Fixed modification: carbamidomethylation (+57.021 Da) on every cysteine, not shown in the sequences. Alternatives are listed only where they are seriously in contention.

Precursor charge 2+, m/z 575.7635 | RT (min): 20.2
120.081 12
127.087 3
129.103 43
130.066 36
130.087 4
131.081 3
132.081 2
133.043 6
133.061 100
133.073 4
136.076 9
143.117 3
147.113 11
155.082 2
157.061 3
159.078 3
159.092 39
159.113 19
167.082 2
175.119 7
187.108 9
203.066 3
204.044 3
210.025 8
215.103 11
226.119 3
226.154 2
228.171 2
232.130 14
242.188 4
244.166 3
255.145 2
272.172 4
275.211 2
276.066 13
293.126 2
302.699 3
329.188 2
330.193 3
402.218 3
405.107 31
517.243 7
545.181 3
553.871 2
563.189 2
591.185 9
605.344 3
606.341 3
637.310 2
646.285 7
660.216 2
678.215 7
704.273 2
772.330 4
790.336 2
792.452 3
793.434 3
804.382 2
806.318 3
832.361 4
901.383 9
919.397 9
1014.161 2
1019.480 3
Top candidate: LKCDEWSVN
Confidence: 0.99
Formula: C49H75N13O17S
Precursor mass error: -0.0 ppm
Protein match: Serotransferrin (TF, P02787)
Specificity: one end was not made by the enzyme
Order not shown by the fragments: L1-K2
Labelled peaks: [(133.043, "C(cam) immonium"), (133.061, "y1"), (159.092, "W immonium"), (215.103, "y2-NH3"), (232.130, "y2"), (242.188, "b2"), (402.218, "b3"), (405.107, "internal-CDE"), (517.243, "b4"), (591.185, "internal-CDEW"), (646.285, "b5"), (832.361, "b6"), (901.383, "b7-H2O"), (919.397, "b7")]

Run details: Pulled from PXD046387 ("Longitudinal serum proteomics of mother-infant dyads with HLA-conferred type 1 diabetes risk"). The sample was taken from Homo sapiens. Experimental condition: material: serum; clinical group: HLA-conferred type 1 diabetes risk. The proteins had been digested by trypsin. The spectra come from Q Exactive HF, and fragmentation was by HCD.